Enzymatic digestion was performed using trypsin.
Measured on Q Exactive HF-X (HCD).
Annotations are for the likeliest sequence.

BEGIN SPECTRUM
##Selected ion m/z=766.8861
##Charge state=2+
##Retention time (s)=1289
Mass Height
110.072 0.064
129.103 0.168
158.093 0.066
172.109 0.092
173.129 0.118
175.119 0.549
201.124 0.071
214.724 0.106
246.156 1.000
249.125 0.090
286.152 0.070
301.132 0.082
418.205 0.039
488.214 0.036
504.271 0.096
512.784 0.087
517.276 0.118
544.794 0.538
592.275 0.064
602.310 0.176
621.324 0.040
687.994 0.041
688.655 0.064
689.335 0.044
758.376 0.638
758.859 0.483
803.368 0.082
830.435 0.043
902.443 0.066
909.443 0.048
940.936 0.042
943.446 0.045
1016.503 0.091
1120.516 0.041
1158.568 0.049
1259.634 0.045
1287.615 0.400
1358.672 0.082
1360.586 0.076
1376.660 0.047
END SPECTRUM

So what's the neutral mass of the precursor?
1531.758 Da, which is the difference m/z − 1.00728 multiplied by 2.

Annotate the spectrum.
158.093 [y1-17]; 173.129 [a2]; 175.119 [y1]; 201.124 [b2]; 246.156 [y2]; 517.276 [y5]; 544.794 [y10^2+]; 602.310 [y11^2+]; 758.376 [precursor-17^2+]; 830.435 [b7]; 943.446 [y9-17]; 1016.503 [b9]; 1158.568 [b11]; 1287.615 [b12]; 1358.672 [b13]

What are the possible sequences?
SIEDKTRGEAAEAR
Confidence: 99%

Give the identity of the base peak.
m/z 246.156, ion y2, the last 2 residues (AR), charge 1+.

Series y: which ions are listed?
y1, y2, y5, y10 and y11.

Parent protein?
A-kinase anchor protein 8 (Akap8, Q9DBR0), residues 634 to 647.

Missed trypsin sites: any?
2, namely after K5 and R7.